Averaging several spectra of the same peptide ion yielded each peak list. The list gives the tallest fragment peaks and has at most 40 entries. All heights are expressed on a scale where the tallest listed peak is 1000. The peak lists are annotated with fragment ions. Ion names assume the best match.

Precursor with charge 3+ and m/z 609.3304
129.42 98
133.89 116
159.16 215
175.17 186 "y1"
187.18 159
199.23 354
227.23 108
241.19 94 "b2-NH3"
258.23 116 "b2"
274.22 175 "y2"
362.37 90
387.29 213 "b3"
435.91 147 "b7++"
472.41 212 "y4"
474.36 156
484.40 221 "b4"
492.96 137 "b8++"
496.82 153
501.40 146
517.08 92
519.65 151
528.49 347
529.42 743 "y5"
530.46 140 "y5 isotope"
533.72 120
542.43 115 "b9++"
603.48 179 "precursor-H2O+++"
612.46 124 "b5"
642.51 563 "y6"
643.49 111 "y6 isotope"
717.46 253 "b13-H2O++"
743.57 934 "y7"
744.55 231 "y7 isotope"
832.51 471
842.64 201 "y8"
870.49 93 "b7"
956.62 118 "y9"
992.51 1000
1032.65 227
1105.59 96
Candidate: TREPKEENVTLGPTVR [firm]
Mods: none
Formula: C77H132N24O27
Explained intensity: 56%
Order not shown by the fragments: T1-R2, P13-T14

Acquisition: The sample analysed here came from Zea mays. Fragmentation by HCD. The fragment scans are low resolution (about ±0.5 m/z).